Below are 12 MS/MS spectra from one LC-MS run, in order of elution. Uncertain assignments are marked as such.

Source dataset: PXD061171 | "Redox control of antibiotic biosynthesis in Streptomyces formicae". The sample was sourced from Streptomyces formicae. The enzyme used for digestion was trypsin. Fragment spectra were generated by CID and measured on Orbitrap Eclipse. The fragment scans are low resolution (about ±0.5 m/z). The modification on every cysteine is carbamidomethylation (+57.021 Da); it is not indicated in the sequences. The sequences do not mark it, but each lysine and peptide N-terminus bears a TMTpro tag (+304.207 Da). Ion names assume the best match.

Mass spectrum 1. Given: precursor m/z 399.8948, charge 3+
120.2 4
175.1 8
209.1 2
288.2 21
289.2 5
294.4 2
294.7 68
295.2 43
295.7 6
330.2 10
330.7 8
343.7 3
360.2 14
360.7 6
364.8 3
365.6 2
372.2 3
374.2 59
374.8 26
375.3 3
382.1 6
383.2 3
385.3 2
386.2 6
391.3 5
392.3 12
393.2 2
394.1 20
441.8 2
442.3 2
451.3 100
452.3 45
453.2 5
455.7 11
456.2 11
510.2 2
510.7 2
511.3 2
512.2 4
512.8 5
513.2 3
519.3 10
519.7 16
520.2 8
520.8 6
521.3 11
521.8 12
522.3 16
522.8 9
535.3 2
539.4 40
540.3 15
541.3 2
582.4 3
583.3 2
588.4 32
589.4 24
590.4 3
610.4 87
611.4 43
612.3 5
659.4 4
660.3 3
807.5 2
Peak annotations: y1 175.1, y2 288.2, y3 451.3, y4 588.4, y4²⁺ 294.7, y5 659.4, y5²⁺ 330.2, b1 392.3, b2 539.4, b3 610.4, b4²⁺ 374.2, b5²⁺ 455.7, b6²⁺ 512.2, b2-H2O 521.3, b2-NH3 522.3, a2 511.3, a3 582.4, p-H2O³⁺ 394.1, Imm-F 120.2, b1 13C 393.2, b2 13C 540.3, b3 13C 611.4
What it could be:
1. SFAHYIR (secure)
Calculated monoisotopic mass: 1196.6627 Da
Matched intensity: 64%
Cleavages seen: 6 of 6
Specificity: one end was not made by the enzyme

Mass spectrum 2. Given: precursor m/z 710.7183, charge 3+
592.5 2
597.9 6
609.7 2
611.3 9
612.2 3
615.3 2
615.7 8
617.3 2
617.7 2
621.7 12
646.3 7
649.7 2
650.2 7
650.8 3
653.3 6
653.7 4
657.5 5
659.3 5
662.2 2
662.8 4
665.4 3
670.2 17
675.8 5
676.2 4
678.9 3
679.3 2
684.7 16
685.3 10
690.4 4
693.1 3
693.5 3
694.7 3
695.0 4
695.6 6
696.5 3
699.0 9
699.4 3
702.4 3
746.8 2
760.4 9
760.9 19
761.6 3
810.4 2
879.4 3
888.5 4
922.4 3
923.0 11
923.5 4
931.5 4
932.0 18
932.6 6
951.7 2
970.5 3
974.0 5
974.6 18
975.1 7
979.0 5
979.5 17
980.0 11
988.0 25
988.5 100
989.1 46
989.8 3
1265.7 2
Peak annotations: y6 611.3, b5 810.4, b11²⁺ 760.4, b15³⁺ 621.7, b16²⁺ 988.5, b16-NH3²⁺ or b16-H2O²⁺ 979.5, y6 13C 612.2
What it could be:
1. AGLTYHGYRPVPGTSLH (uncertain)

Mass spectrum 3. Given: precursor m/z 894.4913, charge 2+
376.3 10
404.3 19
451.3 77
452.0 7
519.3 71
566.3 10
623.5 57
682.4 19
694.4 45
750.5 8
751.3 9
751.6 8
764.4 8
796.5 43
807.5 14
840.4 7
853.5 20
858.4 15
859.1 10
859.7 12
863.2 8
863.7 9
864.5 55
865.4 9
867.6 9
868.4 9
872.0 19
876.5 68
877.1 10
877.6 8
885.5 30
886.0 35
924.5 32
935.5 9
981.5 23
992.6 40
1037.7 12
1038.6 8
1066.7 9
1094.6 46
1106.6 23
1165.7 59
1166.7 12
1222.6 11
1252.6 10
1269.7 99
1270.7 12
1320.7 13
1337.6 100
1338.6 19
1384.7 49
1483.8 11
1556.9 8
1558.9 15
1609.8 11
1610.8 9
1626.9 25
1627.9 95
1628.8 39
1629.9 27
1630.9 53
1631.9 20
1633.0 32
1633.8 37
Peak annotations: y1 451.3, y2 566.3, y3 623.5, y4 694.4, y5 807.5, y6 864.5, y7 935.5, y8 992.6, y9 1106.6, y10 1269.7, y11 1384.7, b1 404.3, b2 519.3, b3 682.4, b4 796.5, b5 853.5, b6 924.5, b7 981.5, b8 1094.6, b9 1165.7, b10 1222.6, b11 1337.6, y10-NH3 1252.6, b11-NH3 1320.7, a1 376.3, a8 1066.7, p-H2O²⁺ 885.5, y6 13C 865.4, b9 13C 1166.7, y10 13C 1270.7, b11 13C 1338.6
What it could be:
1. VDYNGAGLAGDK (secure)
Calculated monoisotopic mass: 1786.9711 Da
Matched intensity: 61%
Cleavages seen: 11 of 11
Specificity: one end was not made by the enzyme

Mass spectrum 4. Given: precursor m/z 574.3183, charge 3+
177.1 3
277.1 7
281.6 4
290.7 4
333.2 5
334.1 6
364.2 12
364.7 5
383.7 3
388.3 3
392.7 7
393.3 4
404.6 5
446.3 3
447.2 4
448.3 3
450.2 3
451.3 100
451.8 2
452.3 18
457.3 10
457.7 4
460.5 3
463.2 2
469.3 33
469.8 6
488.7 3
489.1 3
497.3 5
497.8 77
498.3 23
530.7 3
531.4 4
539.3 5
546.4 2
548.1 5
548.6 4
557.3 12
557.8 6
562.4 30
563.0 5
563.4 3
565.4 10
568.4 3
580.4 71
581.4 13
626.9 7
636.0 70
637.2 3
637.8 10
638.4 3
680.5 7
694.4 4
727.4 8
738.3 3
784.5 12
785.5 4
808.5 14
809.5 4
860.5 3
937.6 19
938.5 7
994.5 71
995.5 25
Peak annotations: y1 451.3, y2 580.4, y3 727.4, y3²⁺ 364.2, y4 784.5, y4²⁺ 392.7, y5²⁺ 457.3, b2 565.4, b3 680.5, b4 808.5, b5 937.6, b5²⁺ 469.3, b6 994.5, b6²⁺ 497.8, b8²⁺ 636.0, y2-H2O or b7-H2O²⁺ 562.4, y2 13C 581.4, y4 13C 785.5, b4 13C 809.5, b5 13C 938.5, b6 13C 995.5
What it could be:
1. FIDQEGFEK (secure)
Calculated monoisotopic mass: 1719.9329 Da
Matched intensity: 74%
Cleavages seen: 7 of 8
Specificity: one end was not made by the enzyme

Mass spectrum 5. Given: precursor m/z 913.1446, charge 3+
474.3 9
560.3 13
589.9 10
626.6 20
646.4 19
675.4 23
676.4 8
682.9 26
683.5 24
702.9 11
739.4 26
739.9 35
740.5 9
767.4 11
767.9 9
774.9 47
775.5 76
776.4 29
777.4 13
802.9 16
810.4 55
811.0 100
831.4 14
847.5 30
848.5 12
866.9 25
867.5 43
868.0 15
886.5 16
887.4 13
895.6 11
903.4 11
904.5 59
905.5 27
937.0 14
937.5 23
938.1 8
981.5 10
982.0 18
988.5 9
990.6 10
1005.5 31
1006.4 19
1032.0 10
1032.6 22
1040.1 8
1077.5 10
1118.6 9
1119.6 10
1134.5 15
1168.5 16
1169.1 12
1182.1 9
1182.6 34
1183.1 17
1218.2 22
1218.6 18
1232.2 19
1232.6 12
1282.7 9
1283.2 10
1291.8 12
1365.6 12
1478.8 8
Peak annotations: y5 560.3, y6 675.4, y7 776.4, y8 847.5, y9 904.5, y10 1005.5, y11 1118.6, b12²⁺ 774.9, b13²⁺ 810.4, b14²⁺ 867.5, b17²⁺ 981.5, b18²⁺ 1032.0, b21²⁺ 1182.6, b23²⁺ 1282.7, y9-H2O 886.5, y10-NH3 988.5, b16-H2O²⁺ 937.0, y6 13C 676.4, y7 13C 777.4, y8 13C 848.5, y9 13C 905.5, y10 13C 1006.4
What it could be:
1. SVADTTNEEIIAAITGATDNAVTR (probable)
Calculated monoisotopic mass: 2736.4102 Da
Matched intensity: 40%
Cleavages seen: 10 of 23
Specificity: one end was not made by the enzyme

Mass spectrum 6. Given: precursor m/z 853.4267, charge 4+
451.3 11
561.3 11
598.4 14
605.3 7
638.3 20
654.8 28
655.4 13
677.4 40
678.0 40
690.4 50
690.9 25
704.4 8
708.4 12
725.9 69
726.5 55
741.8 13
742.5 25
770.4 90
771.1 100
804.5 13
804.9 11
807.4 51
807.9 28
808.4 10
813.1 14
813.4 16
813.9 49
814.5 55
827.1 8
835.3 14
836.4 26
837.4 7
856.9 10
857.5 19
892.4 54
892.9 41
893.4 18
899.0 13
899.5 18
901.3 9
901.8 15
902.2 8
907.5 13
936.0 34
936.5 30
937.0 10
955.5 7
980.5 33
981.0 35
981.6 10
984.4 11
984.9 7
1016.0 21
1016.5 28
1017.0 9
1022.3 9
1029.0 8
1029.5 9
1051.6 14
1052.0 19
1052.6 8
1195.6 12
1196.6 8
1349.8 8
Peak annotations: y5 561.3, y6 708.4, y8 836.4, y9 907.5, y13²⁺ 677.4, y15²⁺ 770.4, y16²⁺ 813.9, y18²⁺ 899.5, y19²⁺ 980.5, y20²⁺ 1016.5, y20³⁺ 678.0, y21²⁺ 1051.6, b3 638.3, b8 1195.6, b15²⁺ 936.0, b17²⁺ 1029.0, b5-H2O 804.5, b16-H2O²⁺ 955.5, b10²⁺ or y6-H2O 690.4, y26³⁺ or b14²⁺ 892.4, y8 13C 837.4, b8 13C 1196.6
What it could be:
1. FGEPSDEEIAAYVASGEPLHVAGAFTLDGR as its M+1 isotope (secure)
Calculated monoisotopic mass: 3408.6799 Da
Matched intensity: 40%
Cleavages seen: 13 of 29

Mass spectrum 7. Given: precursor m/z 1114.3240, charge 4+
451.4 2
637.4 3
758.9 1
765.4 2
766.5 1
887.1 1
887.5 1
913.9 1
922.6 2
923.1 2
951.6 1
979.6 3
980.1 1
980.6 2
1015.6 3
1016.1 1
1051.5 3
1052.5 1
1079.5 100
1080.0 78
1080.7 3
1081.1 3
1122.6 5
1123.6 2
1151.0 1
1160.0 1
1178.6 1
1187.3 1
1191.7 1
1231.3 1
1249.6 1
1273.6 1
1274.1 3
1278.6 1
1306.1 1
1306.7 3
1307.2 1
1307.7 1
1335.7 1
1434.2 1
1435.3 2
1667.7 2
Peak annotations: y3 637.4, b8 1051.5, b9 1122.6, b8 13C 1052.5, b9 13C 1123.6
What it could be:
1. FDVTAAAAAPVVVAGGAAGGAAEAAEEQDEFDVILTGAGEK (probable)
Calculated monoisotopic mass: 4453.2786 Da
Matched intensity: 6%
Cleavages seen: 3 of 40

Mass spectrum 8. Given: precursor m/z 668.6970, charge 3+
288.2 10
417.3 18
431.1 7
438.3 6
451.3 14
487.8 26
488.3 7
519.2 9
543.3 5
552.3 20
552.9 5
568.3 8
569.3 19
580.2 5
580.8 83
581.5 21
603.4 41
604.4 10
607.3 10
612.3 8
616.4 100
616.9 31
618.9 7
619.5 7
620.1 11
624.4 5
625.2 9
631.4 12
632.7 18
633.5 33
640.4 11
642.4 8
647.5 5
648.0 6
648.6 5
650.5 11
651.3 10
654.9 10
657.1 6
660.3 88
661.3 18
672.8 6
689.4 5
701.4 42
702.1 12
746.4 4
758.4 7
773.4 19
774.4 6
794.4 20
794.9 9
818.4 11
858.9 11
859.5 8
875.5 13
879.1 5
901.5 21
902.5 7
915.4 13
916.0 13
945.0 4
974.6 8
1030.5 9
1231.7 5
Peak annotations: y2 288.2, y3 417.3, y4 603.4, y5 660.3, y6 773.4, y8 901.5, y8²⁺ 451.3, y9 1030.5, b4 631.4, b5 746.4, b6 875.5, b7 974.6, b7²⁺ 487.8, b8²⁺ 552.3, b9²⁺ 580.8, b10 1231.7, b10²⁺ 616.4, b11²⁺ 672.8, b12²⁺ 701.4, b13²⁺ 794.4, b14²⁺ 858.9, b15²⁺ 916.0, y5-H2O 642.4, b8-H2O²⁺ 543.3, b10-H2O²⁺ 607.3, y4 13C 604.4, y5 13C 661.3, y6 13C 774.4, y8 13C 902.5
What it could be:
1. GGVIDEVEGALGWELR (secure)
Calculated monoisotopic mass: 2003.0648 Da
Matched intensity: 65%
Cleavages seen: 12 of 15
Specificity: one end was not made by the enzyme

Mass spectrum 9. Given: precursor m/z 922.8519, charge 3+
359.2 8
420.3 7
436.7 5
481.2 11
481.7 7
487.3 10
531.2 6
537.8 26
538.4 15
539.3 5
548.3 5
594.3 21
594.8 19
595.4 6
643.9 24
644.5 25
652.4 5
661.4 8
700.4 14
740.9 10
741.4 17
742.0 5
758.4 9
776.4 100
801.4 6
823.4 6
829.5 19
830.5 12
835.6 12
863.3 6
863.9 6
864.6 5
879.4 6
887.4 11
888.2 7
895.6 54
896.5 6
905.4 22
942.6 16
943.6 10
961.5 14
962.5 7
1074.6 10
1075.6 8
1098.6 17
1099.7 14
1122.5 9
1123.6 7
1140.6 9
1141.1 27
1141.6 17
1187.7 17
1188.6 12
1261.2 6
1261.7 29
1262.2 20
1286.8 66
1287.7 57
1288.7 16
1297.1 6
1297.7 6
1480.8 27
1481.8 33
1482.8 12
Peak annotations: y3 359.2, y4 487.3, y6 700.4, y7 829.5, y8 942.6, y10 1098.6, y14 1480.8, b6 961.5, b7 1074.6, b7²⁺ 537.8, b8 1187.7, b8²⁺ 594.3, b9 1286.8, b9²⁺ 643.9, b14²⁺ 863.3, b19²⁺ 1141.1, b21²⁺ 1261.7, b4-H2O 801.4, b12-H2O²⁺ 776.4, y14²⁺ or b11-H2O²⁺ 740.9, y7 13C 830.5, y8 13C 943.6, b6 13C 962.5, b7 13C 1075.6, b8 13C 1188.6, b9 13C 1287.7
What it could be:
1. TYYSAAILVPDAVGVLENVQIAR (secure)
Calculated monoisotopic mass: 2765.5288 Da
Matched intensity: 56%
Cleavages seen: 12 of 22
Specificity: one end was not made by the enzyme

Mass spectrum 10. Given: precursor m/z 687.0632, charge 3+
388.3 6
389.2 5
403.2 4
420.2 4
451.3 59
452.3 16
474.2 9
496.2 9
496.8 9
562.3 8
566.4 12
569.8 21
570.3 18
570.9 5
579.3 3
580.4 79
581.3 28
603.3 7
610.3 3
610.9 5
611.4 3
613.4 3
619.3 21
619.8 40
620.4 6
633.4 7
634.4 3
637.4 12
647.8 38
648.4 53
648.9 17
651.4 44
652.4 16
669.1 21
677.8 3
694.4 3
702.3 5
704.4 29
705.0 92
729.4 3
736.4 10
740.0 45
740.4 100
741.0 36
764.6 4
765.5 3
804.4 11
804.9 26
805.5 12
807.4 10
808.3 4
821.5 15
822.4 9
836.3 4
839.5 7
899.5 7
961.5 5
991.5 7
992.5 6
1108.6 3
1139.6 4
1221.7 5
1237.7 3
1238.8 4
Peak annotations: y1 451.3, y2 580.4, y3 651.4, y4 764.6, y5 821.5, b6 991.5, b6²⁺ 496.2, b7²⁺ 569.8, b8 1237.7, b8²⁺ 619.8, b9²⁺ 647.8, b10²⁺ 704.4, b11²⁺ 740.0, b12²⁺ 804.9, y2-H2O 562.3, y3-H2O 633.4, y1 13C 452.3, y2 13C 581.3, y3 13C 652.4, y5 13C 822.4
What it could be:
1. AMELLEFVGLAEK as its M+1 isotope (secure)
Calculated monoisotopic mass: 2057.1728 Da
Matched intensity: 47%
Cleavages seen: 7 of 12

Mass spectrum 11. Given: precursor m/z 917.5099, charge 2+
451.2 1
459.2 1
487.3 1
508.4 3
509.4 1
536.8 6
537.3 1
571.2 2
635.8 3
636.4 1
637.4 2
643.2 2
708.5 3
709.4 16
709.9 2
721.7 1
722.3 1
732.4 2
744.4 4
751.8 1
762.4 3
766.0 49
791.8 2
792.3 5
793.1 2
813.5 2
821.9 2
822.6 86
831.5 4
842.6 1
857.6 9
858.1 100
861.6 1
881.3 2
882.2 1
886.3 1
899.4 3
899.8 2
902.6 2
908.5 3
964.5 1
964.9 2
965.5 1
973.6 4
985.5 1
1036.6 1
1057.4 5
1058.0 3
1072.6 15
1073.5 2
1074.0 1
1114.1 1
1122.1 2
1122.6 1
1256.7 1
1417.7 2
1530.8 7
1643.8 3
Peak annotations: y7 762.4, b6 831.5, b7 902.6, b8 973.6, b9 1072.6, b12 1417.7, b13 1530.8, b14 1643.8, y7-H2O 744.4, b6-H2O 813.5, p-H2O²⁺ 908.5, b9 13C 1073.5
What it could be:
1. GIDAAVAAVSEELLAT (probable)
Calculated monoisotopic mass: 1833.0056 Da
Matched intensity: 13%
Cleavages seen: 7 of 15
Specificity: one end was not made by the enzyme

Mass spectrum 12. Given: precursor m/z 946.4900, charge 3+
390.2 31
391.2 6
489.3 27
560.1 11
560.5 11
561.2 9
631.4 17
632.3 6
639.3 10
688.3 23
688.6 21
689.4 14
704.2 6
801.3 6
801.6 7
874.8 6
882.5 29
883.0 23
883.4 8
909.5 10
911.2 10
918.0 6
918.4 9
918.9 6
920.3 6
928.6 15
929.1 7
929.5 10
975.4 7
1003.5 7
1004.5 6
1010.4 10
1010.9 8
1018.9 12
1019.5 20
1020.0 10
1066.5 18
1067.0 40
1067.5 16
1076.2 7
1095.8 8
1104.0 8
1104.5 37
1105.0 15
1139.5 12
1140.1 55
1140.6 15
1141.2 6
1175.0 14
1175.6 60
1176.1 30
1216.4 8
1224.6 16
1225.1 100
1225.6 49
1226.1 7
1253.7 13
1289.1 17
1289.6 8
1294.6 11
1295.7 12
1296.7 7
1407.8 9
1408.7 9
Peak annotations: y4 390.2, y5 489.3, y6 560.5, y7 631.4, y8 688.3, y9 801.6, y11 1003.5, b10 1294.6, b11 1407.8, b14²⁺ 882.5, b15²⁺ 918.4, b16²⁺ 975.4, b17²⁺ 1018.9, b19²⁺ 1104.5, b20²⁺ 1140.1, b21²⁺ 1175.0, b22²⁺ 1225.1, b24²⁺ 1289.1, a8 or b18-H2O²⁺ 1066.5, y4 13C 391.2, y7 13C 632.3, b11 13C 1408.7
What it could be:
1. GVN(deam)GAENFSIIENLADSLGAAVGASR (favoured)
2. GVNGAEN(deam)FSIIENLADSLGAAVGASR (outside chance)
The fragments leave the site open.